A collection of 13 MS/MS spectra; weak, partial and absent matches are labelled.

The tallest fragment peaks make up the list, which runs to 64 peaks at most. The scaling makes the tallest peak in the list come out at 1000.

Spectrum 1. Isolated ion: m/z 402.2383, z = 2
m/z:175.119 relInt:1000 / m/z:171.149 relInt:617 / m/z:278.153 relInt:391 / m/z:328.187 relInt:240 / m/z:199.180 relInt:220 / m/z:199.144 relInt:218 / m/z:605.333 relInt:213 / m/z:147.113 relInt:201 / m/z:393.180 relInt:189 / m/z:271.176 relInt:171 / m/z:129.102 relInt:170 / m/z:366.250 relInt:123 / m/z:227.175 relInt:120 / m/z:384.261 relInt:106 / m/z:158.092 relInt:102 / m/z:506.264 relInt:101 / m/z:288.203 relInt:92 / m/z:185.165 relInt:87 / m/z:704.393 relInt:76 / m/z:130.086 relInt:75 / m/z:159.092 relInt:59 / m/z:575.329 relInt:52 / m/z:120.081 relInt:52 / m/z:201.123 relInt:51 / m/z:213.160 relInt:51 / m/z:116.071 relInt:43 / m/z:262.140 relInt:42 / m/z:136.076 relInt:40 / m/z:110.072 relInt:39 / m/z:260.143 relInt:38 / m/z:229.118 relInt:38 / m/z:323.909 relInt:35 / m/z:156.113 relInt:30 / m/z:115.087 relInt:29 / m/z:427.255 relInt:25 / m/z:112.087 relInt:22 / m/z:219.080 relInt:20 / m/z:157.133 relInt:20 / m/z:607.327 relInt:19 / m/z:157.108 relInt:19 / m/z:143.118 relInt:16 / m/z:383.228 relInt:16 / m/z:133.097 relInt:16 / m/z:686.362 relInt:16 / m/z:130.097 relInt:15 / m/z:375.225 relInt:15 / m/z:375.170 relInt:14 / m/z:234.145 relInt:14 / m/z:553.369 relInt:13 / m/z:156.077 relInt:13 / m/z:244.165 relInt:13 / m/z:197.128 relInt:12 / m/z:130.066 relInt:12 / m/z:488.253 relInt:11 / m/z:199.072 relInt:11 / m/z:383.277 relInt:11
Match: VVVIDMK 0.95
Fragment matches: 171.149 (a_2) | 278.153 (y_2) | 328.187 (internal-VID) | 199.144 (b_2) | 605.333 (y_5) | 147.113 (y_1) | 393.180 (y_3) | 129.102 (y_1-H2O) | 506.264 (y_4) | 130.086 (y_1-NH3) | 260.143 (y_2-H2O) | 427.255 (internal-VVID) | 375.170 (y_3-H2O) | 488.253 (y_4-H2O)

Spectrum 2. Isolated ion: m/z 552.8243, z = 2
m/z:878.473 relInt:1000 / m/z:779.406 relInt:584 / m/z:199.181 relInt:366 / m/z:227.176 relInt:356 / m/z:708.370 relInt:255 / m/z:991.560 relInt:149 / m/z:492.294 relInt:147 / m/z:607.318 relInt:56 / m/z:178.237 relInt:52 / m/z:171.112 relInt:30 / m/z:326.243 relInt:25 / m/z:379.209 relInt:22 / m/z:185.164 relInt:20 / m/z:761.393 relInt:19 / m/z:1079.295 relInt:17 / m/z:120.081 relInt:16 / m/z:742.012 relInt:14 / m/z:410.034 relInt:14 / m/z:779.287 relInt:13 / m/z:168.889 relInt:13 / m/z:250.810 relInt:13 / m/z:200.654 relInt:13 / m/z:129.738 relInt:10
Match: ILVAFPYPGK 0.75
Fragment matches: 878.473 (y_8) | 779.406 (y_7) | 199.181 (a_2) | 227.176 (b_2) | 708.370 (y_6) | 991.560 (y_9) | 171.112 (internal-VA) | 326.243 (b_3) | 120.081 (imm(F))

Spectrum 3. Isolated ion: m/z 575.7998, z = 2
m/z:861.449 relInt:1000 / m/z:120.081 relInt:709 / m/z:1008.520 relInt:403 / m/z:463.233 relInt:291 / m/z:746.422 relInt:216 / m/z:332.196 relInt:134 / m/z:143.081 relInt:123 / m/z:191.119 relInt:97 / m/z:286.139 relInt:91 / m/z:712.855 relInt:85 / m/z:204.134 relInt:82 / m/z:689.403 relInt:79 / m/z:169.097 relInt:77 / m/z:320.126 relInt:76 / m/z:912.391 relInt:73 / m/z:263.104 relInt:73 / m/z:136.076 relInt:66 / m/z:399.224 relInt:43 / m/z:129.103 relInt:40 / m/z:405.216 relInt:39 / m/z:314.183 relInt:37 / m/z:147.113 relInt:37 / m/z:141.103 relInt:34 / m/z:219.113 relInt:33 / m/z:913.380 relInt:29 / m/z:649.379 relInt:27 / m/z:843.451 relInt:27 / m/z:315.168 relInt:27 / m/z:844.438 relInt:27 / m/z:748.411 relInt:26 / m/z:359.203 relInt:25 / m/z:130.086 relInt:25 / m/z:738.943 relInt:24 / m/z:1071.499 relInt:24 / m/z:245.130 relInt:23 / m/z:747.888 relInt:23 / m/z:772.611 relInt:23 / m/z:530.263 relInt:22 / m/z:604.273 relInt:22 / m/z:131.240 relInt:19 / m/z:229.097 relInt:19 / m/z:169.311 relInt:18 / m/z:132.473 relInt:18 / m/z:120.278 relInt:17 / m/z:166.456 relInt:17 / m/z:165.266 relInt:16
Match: unassigned

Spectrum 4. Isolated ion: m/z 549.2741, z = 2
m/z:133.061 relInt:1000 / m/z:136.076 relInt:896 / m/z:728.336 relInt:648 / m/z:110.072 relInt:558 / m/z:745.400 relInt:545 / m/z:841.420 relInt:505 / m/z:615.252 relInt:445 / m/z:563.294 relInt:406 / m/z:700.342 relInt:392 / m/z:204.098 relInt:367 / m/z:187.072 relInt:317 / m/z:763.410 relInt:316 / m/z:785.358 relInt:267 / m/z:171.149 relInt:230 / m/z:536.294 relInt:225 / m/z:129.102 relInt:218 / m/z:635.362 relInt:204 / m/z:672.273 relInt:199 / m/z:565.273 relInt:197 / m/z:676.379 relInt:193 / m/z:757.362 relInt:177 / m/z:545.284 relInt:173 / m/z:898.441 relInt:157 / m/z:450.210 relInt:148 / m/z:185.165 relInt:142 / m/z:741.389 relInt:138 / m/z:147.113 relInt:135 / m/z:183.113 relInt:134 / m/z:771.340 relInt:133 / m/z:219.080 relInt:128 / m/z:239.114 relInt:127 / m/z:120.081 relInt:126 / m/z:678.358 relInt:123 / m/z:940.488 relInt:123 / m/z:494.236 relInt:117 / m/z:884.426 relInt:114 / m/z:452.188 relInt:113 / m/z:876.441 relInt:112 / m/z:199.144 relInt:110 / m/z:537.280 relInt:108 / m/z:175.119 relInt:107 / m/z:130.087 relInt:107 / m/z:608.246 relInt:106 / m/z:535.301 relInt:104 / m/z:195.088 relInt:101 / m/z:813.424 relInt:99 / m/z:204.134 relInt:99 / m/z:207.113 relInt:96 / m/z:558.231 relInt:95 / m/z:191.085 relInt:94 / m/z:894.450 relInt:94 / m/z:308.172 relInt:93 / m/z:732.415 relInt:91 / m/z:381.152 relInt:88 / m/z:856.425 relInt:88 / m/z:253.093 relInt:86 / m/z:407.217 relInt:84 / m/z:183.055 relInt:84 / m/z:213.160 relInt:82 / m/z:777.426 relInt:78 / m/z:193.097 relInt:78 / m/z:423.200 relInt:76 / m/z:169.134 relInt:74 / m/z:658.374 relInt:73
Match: unassigned

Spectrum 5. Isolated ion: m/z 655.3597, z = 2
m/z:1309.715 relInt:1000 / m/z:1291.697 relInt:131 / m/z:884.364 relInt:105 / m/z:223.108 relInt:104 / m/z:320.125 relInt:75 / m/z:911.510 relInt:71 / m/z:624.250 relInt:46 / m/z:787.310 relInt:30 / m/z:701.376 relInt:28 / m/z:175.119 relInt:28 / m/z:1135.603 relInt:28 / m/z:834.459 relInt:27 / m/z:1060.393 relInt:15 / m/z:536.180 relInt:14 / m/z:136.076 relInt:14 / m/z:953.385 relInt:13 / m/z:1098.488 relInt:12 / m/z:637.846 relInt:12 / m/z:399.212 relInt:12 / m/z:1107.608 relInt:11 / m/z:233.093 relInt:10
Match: unidentified

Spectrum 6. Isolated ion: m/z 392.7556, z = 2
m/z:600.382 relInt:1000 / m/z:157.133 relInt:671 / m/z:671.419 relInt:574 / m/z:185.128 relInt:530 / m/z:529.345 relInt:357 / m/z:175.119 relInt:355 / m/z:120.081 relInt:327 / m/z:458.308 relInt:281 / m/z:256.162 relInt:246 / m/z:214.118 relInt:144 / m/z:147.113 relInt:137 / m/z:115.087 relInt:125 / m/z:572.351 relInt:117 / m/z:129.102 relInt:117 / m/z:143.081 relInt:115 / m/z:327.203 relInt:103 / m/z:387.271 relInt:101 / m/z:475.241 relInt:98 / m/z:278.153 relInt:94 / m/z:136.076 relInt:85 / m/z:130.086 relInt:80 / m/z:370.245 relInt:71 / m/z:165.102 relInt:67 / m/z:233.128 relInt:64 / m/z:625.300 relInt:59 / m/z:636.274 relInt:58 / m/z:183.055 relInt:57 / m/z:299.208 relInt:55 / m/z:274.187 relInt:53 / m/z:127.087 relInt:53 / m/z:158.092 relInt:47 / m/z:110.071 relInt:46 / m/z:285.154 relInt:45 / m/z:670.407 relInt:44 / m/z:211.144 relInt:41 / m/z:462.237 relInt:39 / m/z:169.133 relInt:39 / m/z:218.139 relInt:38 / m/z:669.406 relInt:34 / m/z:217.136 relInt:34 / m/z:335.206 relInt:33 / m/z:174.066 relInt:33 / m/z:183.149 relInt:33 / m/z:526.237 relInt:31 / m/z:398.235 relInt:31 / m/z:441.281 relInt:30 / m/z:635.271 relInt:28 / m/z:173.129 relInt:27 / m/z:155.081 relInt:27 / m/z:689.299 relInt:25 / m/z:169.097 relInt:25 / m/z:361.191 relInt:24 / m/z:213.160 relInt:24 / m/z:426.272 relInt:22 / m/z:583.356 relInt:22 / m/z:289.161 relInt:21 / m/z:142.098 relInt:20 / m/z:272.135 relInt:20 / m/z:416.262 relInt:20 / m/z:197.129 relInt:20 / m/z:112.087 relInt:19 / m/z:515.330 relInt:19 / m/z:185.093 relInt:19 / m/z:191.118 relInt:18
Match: LAAAALVR 0.98
Fragment matches: 600.382 (y_6) | 157.133 (a_2) | 671.419 (y_7) | 185.128 (b_2) | 529.345 (y_5) | 175.119 (y_1) | 458.308 (y_4) | 256.162 (b_3) | 214.118 (internal-AAA) | 115.087 (internal-AA-CO) | 143.081 (internal-AA) | 327.203 (b_4) | 387.271 (y_3) | 370.245 (y_3-NH3) | 299.208 (a_4) | 274.187 (y_2) | 158.092 (y_1-NH3) | 285.154 (internal-AAAA) | 398.235 (b_5) | 441.281 (y_4-NH3) | 213.160 (internal-LV) | 583.356 (y_6-NH3) | 112.087 (imm(R-NH3))

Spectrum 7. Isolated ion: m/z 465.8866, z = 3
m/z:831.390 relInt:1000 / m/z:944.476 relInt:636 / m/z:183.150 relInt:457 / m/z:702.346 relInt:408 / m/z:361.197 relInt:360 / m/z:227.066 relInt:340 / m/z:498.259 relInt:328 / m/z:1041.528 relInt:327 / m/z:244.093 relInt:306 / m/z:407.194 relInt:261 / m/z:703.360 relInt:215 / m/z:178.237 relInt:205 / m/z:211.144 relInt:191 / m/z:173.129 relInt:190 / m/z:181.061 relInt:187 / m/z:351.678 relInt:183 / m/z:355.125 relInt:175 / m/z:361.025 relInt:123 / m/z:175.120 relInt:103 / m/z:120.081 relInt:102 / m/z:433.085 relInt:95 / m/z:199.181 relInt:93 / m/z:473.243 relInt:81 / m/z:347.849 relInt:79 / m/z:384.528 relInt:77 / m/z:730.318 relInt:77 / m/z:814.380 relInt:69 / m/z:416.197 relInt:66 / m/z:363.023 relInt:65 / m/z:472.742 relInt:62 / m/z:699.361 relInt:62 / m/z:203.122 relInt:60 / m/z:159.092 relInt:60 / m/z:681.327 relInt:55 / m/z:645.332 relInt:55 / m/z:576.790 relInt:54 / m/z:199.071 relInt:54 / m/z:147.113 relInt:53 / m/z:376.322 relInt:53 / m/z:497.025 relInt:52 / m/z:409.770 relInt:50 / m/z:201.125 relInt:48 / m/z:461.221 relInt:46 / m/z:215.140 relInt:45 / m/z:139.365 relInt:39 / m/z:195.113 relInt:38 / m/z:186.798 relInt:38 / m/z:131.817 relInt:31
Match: none found

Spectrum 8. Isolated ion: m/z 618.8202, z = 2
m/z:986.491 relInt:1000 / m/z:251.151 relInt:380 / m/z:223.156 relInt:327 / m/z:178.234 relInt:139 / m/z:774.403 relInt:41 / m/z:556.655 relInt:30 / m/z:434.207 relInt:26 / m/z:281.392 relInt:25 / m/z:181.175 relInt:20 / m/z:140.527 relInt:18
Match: HLPDQQLETR 0.60
Fragment matches: 986.491 (y_8) | 251.151 (b_2) | 223.156 (a_2) | 774.403 (y_6)

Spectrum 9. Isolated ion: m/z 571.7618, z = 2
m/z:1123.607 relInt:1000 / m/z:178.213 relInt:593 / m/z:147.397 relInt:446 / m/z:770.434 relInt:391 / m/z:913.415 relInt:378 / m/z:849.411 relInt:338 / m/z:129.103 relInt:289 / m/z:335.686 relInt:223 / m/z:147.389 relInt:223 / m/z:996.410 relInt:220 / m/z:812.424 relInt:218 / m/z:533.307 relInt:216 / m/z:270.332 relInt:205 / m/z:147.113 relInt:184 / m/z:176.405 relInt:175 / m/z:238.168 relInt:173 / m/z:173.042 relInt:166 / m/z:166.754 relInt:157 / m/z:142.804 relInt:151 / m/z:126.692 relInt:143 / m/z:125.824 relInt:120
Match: unidentified

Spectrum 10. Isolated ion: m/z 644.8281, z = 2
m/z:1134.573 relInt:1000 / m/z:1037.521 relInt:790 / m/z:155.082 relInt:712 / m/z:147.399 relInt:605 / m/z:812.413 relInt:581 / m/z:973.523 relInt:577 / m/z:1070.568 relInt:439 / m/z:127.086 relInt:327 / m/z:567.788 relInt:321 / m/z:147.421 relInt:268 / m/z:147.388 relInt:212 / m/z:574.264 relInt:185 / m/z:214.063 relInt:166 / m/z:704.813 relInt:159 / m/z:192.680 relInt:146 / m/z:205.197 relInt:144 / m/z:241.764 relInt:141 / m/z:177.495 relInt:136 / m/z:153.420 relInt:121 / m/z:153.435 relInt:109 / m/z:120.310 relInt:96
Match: GPGSEADKASKNK 0.30; GPPPGAPPQM[Oxidation]APR 0.30
The evidence is split between these peptides.
Fragment matches for the first candidate: 1134.573 (y_11) | 155.082 (b_2) | 127.086 (a_2) | 567.788 (y_11 2+)

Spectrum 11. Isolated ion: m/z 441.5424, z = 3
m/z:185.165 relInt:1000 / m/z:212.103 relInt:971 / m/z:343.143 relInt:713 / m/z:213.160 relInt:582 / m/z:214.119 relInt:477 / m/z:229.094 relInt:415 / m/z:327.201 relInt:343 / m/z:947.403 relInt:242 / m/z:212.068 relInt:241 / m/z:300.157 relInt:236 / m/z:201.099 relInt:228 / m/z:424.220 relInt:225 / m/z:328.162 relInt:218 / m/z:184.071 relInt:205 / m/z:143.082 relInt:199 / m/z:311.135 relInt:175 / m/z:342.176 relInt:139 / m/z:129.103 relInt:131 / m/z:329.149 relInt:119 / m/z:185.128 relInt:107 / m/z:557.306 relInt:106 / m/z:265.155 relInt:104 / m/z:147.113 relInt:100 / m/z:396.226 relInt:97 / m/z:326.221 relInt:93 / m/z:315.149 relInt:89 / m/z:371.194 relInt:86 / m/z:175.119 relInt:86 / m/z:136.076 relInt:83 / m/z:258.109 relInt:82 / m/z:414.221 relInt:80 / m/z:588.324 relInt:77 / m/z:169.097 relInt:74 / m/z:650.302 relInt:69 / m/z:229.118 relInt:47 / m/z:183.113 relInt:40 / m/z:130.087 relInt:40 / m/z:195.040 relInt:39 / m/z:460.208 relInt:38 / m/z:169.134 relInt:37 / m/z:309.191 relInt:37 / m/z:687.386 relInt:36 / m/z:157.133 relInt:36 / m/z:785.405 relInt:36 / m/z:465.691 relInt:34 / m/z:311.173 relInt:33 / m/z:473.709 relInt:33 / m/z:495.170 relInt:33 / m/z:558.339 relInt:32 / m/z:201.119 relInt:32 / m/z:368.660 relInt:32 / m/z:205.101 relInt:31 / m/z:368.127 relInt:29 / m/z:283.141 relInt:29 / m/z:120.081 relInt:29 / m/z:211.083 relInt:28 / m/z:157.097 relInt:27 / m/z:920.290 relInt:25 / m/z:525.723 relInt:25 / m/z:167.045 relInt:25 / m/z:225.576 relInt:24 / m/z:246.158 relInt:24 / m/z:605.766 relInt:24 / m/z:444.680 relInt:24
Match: none found

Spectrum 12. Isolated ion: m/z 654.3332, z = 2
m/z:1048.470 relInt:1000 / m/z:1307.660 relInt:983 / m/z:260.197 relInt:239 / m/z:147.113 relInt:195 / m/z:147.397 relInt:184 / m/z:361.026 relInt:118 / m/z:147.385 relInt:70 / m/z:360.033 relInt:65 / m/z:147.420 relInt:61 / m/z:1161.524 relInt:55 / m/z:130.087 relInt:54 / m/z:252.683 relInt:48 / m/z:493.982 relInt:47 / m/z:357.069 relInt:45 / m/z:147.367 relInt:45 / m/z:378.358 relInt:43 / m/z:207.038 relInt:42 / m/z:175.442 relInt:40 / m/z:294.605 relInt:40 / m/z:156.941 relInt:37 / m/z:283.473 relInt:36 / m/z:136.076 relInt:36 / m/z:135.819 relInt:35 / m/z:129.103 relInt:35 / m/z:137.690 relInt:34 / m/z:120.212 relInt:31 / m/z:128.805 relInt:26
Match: no peptide assigned

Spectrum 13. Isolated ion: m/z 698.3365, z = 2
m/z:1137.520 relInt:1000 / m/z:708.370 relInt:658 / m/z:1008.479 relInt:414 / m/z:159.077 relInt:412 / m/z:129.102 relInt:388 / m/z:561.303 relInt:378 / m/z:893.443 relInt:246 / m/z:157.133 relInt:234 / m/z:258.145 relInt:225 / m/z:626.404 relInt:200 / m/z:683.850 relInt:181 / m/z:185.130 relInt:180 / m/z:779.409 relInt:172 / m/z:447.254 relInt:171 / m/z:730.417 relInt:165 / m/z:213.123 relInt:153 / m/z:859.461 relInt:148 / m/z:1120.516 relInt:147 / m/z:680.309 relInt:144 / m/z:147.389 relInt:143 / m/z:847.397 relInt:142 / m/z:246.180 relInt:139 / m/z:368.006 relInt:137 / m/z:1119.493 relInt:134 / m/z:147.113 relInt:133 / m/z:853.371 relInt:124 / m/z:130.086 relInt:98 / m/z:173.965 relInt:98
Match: no reliable match

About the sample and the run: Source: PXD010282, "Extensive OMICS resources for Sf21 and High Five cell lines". The study covers Spodoptera frugiperda and Trichoplusia ni. The sample was digested using trypsin. Fragments with a clear isotope pattern were recalculated as singly charged ions.